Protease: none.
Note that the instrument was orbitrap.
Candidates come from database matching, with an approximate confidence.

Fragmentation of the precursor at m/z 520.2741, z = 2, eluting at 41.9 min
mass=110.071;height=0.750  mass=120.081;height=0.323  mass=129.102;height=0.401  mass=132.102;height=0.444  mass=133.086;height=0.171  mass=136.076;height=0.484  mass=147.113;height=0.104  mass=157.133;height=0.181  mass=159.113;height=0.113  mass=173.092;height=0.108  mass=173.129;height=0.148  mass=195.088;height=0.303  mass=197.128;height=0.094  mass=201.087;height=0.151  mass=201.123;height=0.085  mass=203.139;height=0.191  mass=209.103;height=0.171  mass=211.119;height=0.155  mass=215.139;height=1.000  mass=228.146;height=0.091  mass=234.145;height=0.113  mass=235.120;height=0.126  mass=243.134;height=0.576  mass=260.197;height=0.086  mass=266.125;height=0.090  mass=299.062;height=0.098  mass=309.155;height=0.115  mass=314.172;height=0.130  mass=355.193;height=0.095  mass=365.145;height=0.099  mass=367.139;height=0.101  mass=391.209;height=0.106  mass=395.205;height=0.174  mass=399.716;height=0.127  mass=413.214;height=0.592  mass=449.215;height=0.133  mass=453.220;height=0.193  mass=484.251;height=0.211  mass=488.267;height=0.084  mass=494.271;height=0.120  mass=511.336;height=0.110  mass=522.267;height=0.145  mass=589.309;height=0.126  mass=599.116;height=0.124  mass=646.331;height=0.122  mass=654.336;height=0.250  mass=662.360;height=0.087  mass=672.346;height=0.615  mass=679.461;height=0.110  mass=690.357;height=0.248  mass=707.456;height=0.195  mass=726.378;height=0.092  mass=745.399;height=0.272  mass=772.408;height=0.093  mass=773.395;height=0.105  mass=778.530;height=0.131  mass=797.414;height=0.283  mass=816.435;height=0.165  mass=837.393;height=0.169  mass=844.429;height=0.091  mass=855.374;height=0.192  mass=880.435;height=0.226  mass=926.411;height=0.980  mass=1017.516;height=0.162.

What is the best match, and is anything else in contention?
LEAEIAHGSL
Posterior probability: 99%
Close rivals: none

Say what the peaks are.
215.139 a2 | 110.071 H immonium | 413.214 y4 | 243.134 b2 | 132.102 y1 | 797.414 y8 | 484.251 y5 | 395.205 y4-18 | 314.172 b3 | 726.378 y7 | 266.125 int(AHG) | 201.123 y2-18

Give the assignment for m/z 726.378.
The signal at m/z 726.378 is annotated y7: the last 7 residues (EIAHGSL), charge 1+.

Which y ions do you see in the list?
y1, y4, y5, y7 and y8.